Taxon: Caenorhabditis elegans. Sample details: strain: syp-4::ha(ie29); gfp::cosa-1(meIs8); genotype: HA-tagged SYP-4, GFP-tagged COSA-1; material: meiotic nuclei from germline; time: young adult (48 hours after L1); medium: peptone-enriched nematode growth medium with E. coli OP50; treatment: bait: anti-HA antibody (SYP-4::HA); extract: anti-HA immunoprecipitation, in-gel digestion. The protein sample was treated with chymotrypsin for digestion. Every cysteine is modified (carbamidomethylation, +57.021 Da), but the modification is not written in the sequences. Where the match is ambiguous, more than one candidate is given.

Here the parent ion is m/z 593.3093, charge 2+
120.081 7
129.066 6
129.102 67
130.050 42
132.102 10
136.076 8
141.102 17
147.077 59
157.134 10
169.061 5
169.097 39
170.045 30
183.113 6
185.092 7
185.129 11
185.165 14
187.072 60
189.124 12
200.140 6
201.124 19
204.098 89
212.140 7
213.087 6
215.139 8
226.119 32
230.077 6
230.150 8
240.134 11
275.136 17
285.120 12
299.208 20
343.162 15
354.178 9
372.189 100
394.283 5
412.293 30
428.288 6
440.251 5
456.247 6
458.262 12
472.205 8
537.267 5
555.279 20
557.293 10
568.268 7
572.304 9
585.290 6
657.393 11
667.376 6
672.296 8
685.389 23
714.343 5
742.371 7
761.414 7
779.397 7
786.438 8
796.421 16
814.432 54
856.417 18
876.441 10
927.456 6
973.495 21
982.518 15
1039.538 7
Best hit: KTLDNLEPAGQ
Confidence: 99%
Formula: C50H84N14O19
Monoisotopic mass: 1184.6037 Da
Mass error: +0.3 ppm
Share of listed intensity explained: 63%
Neutral mass: 1184.604 Da
Termini: one end was not made by the enzyme
Residues whose order the peaks leave open: K1-T2, L3-D4
Assignments: y1 = 147.077, y2 = 204.098, y3 = 275.136, y4 = 372.189, b2 = 230.150, b4 = 458.262, b5 = 572.304, b6 = 685.389, b7 = 814.432, b8^2 = 456.247, b9 = 982.518, b10 = 1039.538, y1-18 = 129.066, y1-17 = 130.050, y2-17 = 187.072, y4-18 = 354.178, b2-18 = 212.140, b4-18 = 440.251, b5-17 = 555.279, b6-18 = 667.376, b7-18 = 796.421, a6 = 657.393, a7 = 786.438, PA-28 internal = 141.102, PA internal = 169.097, TL internal = 215.139, PAG internal = 226.119, DN internal = 230.077, LDN internal = 343.162, DNLE internal = 472.205